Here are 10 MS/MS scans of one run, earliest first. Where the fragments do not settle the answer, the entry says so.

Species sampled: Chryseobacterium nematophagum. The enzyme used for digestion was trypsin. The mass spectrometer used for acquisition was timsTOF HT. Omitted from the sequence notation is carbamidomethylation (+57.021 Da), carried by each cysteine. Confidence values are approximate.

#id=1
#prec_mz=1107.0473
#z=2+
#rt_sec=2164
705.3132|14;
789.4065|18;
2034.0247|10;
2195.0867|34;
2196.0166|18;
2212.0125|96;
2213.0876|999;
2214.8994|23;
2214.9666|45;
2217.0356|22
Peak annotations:
789.4065 → b7+
2213.0876 → prec+
Sequences that fit:
  SKELTTEIDNNIEQ[Deamidated]ISSYK (less likely)
  SKELTTEIDN[Deamidated]NIEQISSYK (less likely)
  SKELTTEIDNN[Deamidated]IEQISSYK (less likely)

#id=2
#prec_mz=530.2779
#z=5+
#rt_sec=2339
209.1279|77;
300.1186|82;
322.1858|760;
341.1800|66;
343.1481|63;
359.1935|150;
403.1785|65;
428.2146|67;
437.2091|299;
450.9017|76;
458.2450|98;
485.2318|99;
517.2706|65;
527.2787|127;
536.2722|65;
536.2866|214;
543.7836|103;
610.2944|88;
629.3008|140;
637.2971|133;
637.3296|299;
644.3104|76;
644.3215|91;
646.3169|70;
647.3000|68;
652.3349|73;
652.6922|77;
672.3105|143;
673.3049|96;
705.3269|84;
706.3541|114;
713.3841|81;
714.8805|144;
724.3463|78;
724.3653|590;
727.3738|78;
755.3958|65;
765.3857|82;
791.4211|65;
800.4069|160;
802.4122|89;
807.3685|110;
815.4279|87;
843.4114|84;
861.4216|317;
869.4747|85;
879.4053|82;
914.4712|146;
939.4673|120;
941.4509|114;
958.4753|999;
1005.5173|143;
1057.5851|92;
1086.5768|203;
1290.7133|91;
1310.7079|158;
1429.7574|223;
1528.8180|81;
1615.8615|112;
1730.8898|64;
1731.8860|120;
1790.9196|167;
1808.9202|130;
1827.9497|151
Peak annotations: none
Sequences that fit: none found

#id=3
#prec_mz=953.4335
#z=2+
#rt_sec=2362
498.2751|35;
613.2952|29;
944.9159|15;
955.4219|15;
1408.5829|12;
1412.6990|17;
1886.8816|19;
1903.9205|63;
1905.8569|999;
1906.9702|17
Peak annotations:
498.2751 → y4+
613.2952 → y5+
944.9159 → prec-NH3++
1408.5829 → b12+
1905.8569 → prec+
Sequences that fit:
  YSEDADVDRELN[Deamidated]GFFK (about even)

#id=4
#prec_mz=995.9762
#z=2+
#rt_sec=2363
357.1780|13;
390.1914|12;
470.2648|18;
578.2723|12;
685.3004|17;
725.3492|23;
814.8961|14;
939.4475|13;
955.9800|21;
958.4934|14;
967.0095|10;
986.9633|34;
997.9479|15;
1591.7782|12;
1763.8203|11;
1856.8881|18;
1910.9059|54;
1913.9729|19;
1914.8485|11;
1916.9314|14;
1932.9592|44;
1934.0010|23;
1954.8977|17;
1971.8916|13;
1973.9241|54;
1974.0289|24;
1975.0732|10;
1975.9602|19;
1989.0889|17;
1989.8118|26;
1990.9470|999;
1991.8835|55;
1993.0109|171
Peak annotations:
357.1780 → b3+
470.2648 → b4+
578.2723 → y5+
725.3492 → y6+
939.4475 → b8-NH3+
986.9633 → prec-H2O++
1763.8203 → y14+
1990.9470 → prec+
Sequences that fit:
  NLEIEN[Deamidated]NKFYFTSENK (about even)
  NLEIENN[Deamidated]KFYFTSENK (less likely)

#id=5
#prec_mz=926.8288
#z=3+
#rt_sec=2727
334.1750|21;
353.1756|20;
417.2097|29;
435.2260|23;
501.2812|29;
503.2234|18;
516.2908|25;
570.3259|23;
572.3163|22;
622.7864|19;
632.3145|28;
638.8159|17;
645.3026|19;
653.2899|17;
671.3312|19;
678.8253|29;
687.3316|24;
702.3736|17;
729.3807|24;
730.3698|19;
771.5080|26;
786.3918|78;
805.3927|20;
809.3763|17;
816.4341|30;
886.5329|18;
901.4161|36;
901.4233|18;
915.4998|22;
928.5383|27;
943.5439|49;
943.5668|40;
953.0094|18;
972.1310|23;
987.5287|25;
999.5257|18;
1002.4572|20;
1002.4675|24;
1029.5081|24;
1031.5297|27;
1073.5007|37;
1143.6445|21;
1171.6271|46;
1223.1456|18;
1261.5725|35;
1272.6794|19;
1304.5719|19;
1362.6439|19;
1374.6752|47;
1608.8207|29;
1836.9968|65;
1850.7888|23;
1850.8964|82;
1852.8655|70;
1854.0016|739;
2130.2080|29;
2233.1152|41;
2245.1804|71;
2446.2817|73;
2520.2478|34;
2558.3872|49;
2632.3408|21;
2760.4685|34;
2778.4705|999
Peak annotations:
334.1750 → b3+
417.2097 → b4-H2O+
435.2260 → b4+
516.2908 → b5-H2O+
572.3163 → y11++
771.5080 → y7+
886.5329 → y8+
915.4998 → b9-H2O+
943.5668 → y9+
987.5287 → y18++
1143.6445 → y11+
1223.1456 → y23++
1272.6794 → y12+
2245.1804 → y21+
2558.3872 → y24+
2632.3408 → b25+
2778.4705 → prec+
Sequences that fit:
  GYLTVDGVKFPSEIEAEGN[Deamidated]GQKVVIK (highly likely)
Modifications: deamidation on N19
Calculated monoisotopic mass: 2777.4487 Da
Stretches of unproven order: G1-Y2, D6-V8, K9-I14, A16-E17, G20-I25

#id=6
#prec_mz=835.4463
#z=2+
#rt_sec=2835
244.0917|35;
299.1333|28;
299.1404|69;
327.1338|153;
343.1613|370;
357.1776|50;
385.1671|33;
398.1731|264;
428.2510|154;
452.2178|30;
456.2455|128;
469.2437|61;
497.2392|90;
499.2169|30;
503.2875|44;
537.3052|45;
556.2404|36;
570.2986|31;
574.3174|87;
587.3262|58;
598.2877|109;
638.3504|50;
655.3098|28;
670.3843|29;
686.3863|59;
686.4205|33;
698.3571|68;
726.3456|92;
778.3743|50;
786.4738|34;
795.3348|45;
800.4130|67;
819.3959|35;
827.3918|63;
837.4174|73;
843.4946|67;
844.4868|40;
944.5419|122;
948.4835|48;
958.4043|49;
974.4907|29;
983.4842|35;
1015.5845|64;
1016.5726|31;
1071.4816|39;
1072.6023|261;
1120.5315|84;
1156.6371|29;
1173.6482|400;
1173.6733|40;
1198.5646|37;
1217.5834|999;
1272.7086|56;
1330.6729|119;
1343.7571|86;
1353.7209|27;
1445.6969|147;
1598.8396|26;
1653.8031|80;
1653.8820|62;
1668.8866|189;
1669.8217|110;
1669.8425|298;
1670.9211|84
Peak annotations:
299.1404 → a2+
327.1338 → b2+
357.1776 → Q[Deamidated]LN internal
398.1731 → b3+
469.2437 → a4+
497.2392 → b4+
503.2875 → y4+
574.3174 → y5+
587.3262 → y12++
598.2877 → b5+
655.3098 → b6+
670.3843 → y6-NH3+
726.3456 → b7+
786.4738 → y7+
827.3918 → b8+
843.4946 → y8+
944.5419 → y9+
983.4842 → b10+
1015.5845 → y10+
1072.6023 → y11+
1173.6482 → y12+
1272.7086 → y13+
1343.7571 → y14+
Sequences that fit:
  YYAVTGATGVLAQ[Deamidated]LNK (about even)
  YYAVTGATGVLAQLN[Deamidated]K (about even)

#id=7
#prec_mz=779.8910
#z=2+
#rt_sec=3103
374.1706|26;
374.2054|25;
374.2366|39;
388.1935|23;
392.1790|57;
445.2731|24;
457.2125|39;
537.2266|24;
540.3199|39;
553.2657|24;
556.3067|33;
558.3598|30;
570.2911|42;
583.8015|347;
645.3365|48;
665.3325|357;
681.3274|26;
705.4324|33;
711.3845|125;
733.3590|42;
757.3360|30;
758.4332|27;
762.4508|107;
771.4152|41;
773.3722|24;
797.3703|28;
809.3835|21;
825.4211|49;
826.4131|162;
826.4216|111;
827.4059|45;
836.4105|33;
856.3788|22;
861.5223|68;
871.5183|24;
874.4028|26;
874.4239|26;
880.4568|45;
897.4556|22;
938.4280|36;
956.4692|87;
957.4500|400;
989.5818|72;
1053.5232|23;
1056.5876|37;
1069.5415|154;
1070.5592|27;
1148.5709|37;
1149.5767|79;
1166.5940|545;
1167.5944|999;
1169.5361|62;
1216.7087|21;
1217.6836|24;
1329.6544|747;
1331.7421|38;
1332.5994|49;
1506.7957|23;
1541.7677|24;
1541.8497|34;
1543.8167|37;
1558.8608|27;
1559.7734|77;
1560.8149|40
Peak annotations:
374.1706 → b3-H2O+
374.2054 → YPI internal
392.1790 → b3+
540.3199 → y4+
583.8015 → y10++
665.3325 → y11++
711.3845 → y6+
733.3590 → b6+
825.4211 → y7+
826.4216 → y7+ isotope
956.4692 → y8+
1069.5415 → y9+
1149.5767 → y10-NH3+
1166.5940 → y10+
1167.5944 → y10+ isotope
1329.6544 → y11+
Sequences that fit:
  EVYPIMNGNFVFK isolated at M+1 (more likely than not)

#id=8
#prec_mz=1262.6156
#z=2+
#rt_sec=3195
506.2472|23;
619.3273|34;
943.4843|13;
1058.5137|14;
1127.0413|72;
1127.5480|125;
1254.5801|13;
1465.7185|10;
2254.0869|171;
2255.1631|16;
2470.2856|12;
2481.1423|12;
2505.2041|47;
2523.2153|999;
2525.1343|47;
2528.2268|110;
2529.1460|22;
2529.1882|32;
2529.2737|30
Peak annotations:
506.2472 → y4+
619.3273 → y5+
943.4843 → b9+
1058.5137 → b10+
1127.5480 → y19++
2254.0869 → y19+
Sequences that fit:
  NGVPVTDFLDAEQQ[Deamidated]QYVIEETK (less likely)
  NGVPVTDFLDAEQ[Deamidated]QQYVIEETK (less likely)
  NGVPVTDFLDAEQQQ[Deamidated]YVIEETK (less likely)
  NGVPVTDFLDAEQQQYVIEETK isolated at M+1 (less likely)

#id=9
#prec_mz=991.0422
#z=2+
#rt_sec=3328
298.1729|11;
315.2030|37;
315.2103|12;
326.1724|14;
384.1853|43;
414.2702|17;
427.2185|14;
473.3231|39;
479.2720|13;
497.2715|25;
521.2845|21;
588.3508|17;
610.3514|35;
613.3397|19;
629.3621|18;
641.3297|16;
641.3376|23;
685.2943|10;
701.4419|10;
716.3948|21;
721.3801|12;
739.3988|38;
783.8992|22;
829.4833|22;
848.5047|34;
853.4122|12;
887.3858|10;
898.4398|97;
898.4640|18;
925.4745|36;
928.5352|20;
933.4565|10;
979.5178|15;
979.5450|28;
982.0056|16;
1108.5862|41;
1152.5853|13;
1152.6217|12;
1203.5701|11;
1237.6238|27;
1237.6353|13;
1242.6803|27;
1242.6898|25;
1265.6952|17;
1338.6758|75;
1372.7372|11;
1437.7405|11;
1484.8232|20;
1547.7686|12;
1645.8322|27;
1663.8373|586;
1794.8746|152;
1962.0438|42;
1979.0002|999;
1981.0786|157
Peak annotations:
298.1729 → y3-NH3+
315.2030 → y3+
384.1853 → b4+
414.2702 → y4+
497.2715 → b5+
610.3514 → b6+
613.3397 → y11-NH3++
629.3621 → y6+
716.3948 → y7+
721.3801 → b7-H2O+
739.3988 → b7+
829.4833 → y8+
925.4745 → b8+
928.5352 → y9+
1152.6217 → b10+
1242.6803 → y11+
1265.6952 → b11+
1484.8232 → y13+
1981.0786 → prec+
Sequences that fit:
  SPAQILQ[Deamidated]WQVLSNTVPAK (highly likely)
Modifications: deamidation on Q7
Calculated monoisotopic mass: 1980.0680 Da
Stretches of unproven order: S1-Q4, N13-T14, P16-K18

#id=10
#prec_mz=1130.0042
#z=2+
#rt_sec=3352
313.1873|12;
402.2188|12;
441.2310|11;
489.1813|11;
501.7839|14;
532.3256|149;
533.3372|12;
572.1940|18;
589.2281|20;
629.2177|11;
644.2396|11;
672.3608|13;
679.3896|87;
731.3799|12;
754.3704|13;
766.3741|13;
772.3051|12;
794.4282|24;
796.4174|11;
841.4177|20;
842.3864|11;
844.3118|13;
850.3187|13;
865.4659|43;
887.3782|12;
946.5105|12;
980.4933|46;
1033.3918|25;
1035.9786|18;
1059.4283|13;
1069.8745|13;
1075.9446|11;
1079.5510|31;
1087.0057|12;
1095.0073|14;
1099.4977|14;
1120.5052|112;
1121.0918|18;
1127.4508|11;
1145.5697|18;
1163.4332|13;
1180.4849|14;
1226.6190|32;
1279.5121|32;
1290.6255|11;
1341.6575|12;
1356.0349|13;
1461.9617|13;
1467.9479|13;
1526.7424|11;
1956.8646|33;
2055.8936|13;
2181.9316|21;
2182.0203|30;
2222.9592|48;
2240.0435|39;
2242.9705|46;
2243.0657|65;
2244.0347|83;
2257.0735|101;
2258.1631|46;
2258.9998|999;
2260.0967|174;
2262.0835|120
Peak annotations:
532.3256 → y4+
572.1940 → b6-NH3+
589.2281 → b6+
629.2177 → b7-NH3+
679.3896 → y5+
794.4282 → y6+
865.4659 → y7+
980.4933 → y8+
1033.3918 → b11+
1035.9786 → y19++
1079.5510 → y9+
1163.4332 → b12-NH3+
1180.4849 → b12+
1226.6190 → y10+
1279.5121 → b13+
1526.7424 → y13+
Sequences that fit:
  TSN[Deamidated]GNNGSDANFVDADFPLFR (about even)
  TSNGNN[Deamidated]GSDANFVDADFPLFR (less likely)
  TSNGN[Deamidated]NGSDANFVDADFPLFR (less likely)